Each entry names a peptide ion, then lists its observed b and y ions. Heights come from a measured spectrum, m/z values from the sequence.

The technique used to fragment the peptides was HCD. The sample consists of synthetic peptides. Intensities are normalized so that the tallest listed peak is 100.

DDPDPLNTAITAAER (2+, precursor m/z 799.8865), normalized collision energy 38
175.1190 39 y1
231.0612 11 b2
304.1616 7 y2
328.1139 12 b3
375.1987 12 y3
443.1409 5 b4
446.2358 19 y4
540.1936 6 b5
547.2834 49 y5
578.8196 7 y11++
653.2777 2 b6
660.3675 46 y6
731.4046 55 y7
832.4523 58 y8
946.4952 100 y9
1059.5793 28 y10
1156.6321 91 y11
1271.6591 9 y12
1368.7118 2 y13

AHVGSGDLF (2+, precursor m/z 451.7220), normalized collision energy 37
166.0863 89 y1
209.1033 100 b2
279.1703 3 y2
308.1717 53 b3
365.1932 7 b4
452.2252 5 b5
509.2467 6 b6
624.2736 46 b7
737.3577 3 b8

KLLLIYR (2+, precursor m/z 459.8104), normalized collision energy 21
175.1190 4 y1
242.1863 18 b2
338.1823 7 y2
355.2704 10 b3
395.7629 1 y6++
468.3544 7 b4
564.3504 33 y4
581.4385 3 b5
677.4344 100 y5
744.5018 2 b6
790.5186 80 y6

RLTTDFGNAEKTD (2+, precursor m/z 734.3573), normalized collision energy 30
235.0925 16 y2
270.1924 4 b2
363.1874 40 y3
371.2401 5 b3
453.2274 12 b8++
472.2878 5 b4
488.7460 10 b9++
492.2300 6 y4
563.2672 5 y5
587.3148 45 b5
667.8386 67 b12++
791.4046 13 b7
881.4000 16 y8
905.4476 25 b8
976.4847 34 b9
1105.5272 100 b10
1233.6222 13 b11

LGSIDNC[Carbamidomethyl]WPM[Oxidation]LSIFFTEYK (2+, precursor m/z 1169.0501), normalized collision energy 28
147.1128 6 y1
171.1128 6 b2
258.1448 30 b3
310.1761 42 y2
439.2187 22 y3
486.2558 12 b5
540.2664 50 y4
600.2988 40 b6
687.3348 50 y5
760.3294 18 b7
834.4033 70 y6
946.4088 18 b8
1034.5193 46 y8
1147.6034 10 y9
1391.6915 100 y11
1577.7709 8 y12

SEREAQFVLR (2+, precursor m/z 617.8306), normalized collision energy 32
175.1190 100 y1
217.0819 22 b2
288.2030 11 y2
373.1830 11 b3
509.7932 78 y8++
534.3398 22 y4
662.3984 22 y5
701.3213 22 b6
733.4355 33 y6
848.3897 33 b7
862.4781 33 y7
947.4581 33 b8
1060.5422 33 b9

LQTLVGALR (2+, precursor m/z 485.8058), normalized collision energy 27
175.1190 3 y1
242.1499 41 b2
288.2030 2 y2
343.1976 11 b3
359.2401 2 y3
416.2616 32 y4
429.2638 2 y8++
456.2816 2 b4
515.3300 33 y5
628.4141 20 y6
729.4617 100 y7
857.5203 3 y8